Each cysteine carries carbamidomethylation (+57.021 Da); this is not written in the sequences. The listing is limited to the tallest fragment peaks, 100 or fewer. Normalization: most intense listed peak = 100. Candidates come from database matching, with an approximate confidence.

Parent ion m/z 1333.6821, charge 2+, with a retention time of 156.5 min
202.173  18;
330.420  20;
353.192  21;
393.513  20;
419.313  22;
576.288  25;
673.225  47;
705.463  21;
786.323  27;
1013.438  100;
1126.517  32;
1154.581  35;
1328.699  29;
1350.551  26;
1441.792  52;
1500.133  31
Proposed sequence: (ac)-AADEDELNLLVIIVDTNPIWWGK
ID confidence: 90%
Mods: acetylation on the N-terminus | Elemental formula: C123H188N28O38 | Theoretical neutral mass: 2665.3639 Da | Precursor mass error: -5.4 ppm | Backbone bonds with an ion: 7 of 22 | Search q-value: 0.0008 | Protein match: General transcription factor IIH subunit 3 (Gtf2h3, A0A8C2QJU0) | Taxon: Cricetulus griseus | Precursor neutral mass: 2665.350 Da | Order not shown by the fragments: A1-E6, N8-L9, I13-I19, W20-K23
Fragment matches: y(4) 576.288 | y(11) 1328.699 | y(12) 1441.792 | b(6) 673.225 | b(7) 786.323 | b(9) 1013.438 | b(10) 1126.517

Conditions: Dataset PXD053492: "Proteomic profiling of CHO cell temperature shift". Organism: Cricetulus griseus. Sample conditions: strain: CHO-K1 (monoclonal antibody producing); material: cells; medium: SFM-II; treatment: temperature shift to 31 °C. For digestion, trypsin was used. How were the spectra acquired? On Orbitrap Eclipse, using HCD.